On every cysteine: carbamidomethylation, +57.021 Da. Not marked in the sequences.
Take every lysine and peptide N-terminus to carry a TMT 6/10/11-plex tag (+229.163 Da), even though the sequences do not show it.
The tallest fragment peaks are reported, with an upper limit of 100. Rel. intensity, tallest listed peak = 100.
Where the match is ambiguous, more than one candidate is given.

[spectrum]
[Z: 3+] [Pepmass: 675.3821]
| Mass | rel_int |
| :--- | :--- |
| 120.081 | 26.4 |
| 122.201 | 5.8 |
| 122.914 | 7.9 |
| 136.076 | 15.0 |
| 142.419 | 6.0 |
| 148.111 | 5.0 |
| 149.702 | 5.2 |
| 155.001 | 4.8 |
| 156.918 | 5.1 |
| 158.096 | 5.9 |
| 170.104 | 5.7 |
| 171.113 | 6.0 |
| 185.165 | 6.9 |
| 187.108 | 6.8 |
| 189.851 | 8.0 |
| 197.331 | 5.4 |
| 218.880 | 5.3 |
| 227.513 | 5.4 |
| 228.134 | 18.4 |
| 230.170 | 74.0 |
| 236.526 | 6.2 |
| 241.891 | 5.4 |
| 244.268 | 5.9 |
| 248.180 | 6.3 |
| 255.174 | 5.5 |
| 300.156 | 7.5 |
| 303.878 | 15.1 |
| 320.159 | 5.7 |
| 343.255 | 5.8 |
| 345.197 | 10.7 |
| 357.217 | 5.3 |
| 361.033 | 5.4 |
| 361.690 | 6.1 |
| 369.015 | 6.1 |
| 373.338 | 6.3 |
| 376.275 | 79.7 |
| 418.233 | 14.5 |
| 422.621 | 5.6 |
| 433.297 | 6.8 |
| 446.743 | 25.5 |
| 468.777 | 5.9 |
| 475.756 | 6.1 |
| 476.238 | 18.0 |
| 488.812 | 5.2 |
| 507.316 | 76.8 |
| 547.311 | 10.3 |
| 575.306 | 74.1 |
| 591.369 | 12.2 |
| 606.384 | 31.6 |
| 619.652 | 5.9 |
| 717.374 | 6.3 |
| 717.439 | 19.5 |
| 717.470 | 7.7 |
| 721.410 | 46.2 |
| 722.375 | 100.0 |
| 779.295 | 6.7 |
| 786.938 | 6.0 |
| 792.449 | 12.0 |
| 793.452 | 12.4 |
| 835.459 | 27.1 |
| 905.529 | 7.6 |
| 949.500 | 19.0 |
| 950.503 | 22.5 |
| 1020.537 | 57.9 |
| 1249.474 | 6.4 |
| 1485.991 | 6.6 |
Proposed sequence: DMVFIGGAVLADVMK
ID confidence: very strong
PTMs: only the fixed ones
Theoretical neutral mass: 2023.1252 Da
Precursor mass error: -0.4 ppm
Matched intensity: 68%
Bond coverage: 13 of 14
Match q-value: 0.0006
Stretches of unproven order: none
Peak labels: imm. F (120.081), internal IG (171.113), internal IGG (228.134), whole tag (230.170), internal LAD (300.156), b1 (345.197), y1 (376.275), b2 (476.238), y2 (507.316), a3 (547.311), b3 (575.306), y3 (606.384), y4 (721.410), b4 (722.375), y5 (792.449), b5 (835.459), y6 (905.529), b7 (949.500), b7+i (950.503), b8 (1020.537)

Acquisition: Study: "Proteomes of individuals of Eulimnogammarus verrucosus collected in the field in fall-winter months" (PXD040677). Sample conditions: organism: Eulimnogammarus verrucosus; material: whole body; setting: lake littoral, field collected. Proteins were subjected to digestion with trypsin. Recorded on Q Exactive HF. Note that fragments of known charge are reported as if singly charged.